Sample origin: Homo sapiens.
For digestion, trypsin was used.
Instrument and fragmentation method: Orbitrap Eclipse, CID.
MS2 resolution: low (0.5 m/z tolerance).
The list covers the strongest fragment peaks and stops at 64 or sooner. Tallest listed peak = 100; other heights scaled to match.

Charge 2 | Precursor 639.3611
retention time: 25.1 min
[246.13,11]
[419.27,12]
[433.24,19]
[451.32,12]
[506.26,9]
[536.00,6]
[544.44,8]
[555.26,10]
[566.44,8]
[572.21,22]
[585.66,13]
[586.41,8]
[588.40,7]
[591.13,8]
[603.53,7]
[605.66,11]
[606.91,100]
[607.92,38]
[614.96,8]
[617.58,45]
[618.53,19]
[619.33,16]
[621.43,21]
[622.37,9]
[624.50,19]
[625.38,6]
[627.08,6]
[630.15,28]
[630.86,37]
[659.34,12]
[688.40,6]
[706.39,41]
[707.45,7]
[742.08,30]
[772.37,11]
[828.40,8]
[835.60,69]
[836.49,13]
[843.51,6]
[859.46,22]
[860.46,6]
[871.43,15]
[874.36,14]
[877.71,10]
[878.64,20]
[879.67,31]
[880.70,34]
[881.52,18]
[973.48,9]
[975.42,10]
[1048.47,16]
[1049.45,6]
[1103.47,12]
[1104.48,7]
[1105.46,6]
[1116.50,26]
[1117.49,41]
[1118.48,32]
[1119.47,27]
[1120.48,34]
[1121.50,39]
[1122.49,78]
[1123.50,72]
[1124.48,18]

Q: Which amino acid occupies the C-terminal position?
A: R (arginine).

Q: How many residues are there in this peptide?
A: Its length is 9 residues.

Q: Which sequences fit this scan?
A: (+304.21)-NSLSPATQR
Confidence: 99%

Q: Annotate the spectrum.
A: [(572.21, "y5"), (659.34, "y6"), (772.37, "y7"), (859.46, "y8"), (419.27, "b1"), (506.26, "b2"), (706.39, "b4"), (874.36, "b6"), (975.42, "b7"), (1103.47, "b8"), (555.26, "y5-NH3"), (688.40, "b4-H2O"), (630.15, "p-H2O^2+"), (707.45, "b4 13C"), (860.46, "y8 13C"), (1104.48, "b8 13C")]

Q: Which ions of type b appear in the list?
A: b1, b2, b4, b6, b7 and b8.